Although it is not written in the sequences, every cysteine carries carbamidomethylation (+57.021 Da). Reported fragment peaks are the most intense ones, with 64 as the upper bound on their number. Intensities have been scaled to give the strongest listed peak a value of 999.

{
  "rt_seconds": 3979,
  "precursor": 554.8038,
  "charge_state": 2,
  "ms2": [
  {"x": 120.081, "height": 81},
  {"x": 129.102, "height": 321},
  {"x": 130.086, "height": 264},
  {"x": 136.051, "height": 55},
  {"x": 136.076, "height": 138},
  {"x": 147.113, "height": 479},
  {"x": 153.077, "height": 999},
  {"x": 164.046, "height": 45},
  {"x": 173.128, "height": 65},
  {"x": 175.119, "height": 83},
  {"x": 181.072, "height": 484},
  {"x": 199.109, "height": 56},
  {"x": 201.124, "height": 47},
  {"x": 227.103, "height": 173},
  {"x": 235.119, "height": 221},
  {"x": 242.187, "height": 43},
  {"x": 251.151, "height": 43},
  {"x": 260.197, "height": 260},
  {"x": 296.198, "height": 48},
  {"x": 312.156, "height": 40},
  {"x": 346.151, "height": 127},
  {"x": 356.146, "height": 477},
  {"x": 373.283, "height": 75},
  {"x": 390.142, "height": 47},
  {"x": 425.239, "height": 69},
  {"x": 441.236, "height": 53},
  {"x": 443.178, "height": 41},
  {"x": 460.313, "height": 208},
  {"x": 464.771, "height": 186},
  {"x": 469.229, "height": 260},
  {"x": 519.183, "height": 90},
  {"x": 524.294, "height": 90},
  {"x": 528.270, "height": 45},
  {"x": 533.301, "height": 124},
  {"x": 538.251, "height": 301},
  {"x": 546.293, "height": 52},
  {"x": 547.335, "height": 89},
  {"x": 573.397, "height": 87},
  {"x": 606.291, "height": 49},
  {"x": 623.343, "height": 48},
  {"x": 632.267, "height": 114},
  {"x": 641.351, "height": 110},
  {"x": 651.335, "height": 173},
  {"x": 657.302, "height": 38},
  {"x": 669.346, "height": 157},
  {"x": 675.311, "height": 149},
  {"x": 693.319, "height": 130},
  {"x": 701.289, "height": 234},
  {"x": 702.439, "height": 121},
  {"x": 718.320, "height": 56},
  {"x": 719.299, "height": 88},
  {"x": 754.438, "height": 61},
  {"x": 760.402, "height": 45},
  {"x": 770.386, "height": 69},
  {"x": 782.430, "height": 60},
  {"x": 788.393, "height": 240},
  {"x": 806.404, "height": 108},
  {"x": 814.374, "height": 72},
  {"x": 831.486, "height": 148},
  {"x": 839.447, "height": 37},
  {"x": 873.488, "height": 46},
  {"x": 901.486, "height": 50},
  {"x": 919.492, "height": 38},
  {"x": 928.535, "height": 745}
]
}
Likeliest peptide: (carb)-HPEELSLLK [99%]
Modified residues: carbamylation on the N-terminus
Formula: C49H81N13O16
Intensity explained: 60%
Backbone bonds with an ion: 8 of 8
Protein match: Fermitin family homolog 2 (FERMT2, Q96AC1)
Location: 134-142
Taxon: Homo sapiens
Precursor neutral mass: 1107.593 Da
Matched peaks:
  153.077 a1
  928.535 y8
  181.072 b1
  147.113 y1
  356.146 int PEE
  129.102 y1-H2O
  130.086 y1-NH3
  260.197 y2
  469.229 int PEEL
  460.313 y4
  464.771 y8^2
  227.103 int PE
  669.346 int PEELSL
  831.486 y7
  702.439 y6
  573.397 y5
  373.283 y3
  173.128 int LS-CO
  199.109 int PE-CO
  718.320 b6-H2O
  546.293 parent-NH3^2
  201.124 int LS
  242.187 y2-H2O

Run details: Sample origin: Homo sapiens. Enzymatic digestion was performed using trypsin. Peptide fragmentation: HCD.